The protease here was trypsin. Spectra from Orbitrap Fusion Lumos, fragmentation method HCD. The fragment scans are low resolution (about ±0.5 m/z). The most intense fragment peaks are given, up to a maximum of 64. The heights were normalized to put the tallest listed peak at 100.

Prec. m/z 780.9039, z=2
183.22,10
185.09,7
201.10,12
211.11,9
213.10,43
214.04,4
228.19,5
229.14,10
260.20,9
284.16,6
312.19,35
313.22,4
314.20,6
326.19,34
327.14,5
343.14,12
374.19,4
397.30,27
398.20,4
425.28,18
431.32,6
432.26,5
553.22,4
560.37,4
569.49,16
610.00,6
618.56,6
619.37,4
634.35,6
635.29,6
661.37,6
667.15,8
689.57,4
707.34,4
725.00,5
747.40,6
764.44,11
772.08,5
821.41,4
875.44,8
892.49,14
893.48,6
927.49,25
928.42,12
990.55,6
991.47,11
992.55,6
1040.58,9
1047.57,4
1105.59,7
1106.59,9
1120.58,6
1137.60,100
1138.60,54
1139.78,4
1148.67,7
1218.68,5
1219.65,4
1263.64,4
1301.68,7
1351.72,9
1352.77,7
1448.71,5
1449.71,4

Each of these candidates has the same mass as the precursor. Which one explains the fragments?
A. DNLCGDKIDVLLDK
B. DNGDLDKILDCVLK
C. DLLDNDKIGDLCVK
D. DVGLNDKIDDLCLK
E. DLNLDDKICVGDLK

E, peptide DLNLDDKICVGDLK.

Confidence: 99%
Annotation:
y2	260.20
y4	432.26
y6	634.35
y7	747.40
y7 2+	374.19
y8	875.44
y9	990.55
y10	1105.59
y11	1218.68
y11 2+	610.00
b2	229.14
b3	343.14
b8	927.49
b12	1301.68
b2-H2O	211.11
b3-NH3	326.19
b5-H2O	553.22
a2	201.10
precursor-H2O 2+	772.08
b8 isotope	928.42
y11 isotope	1219.65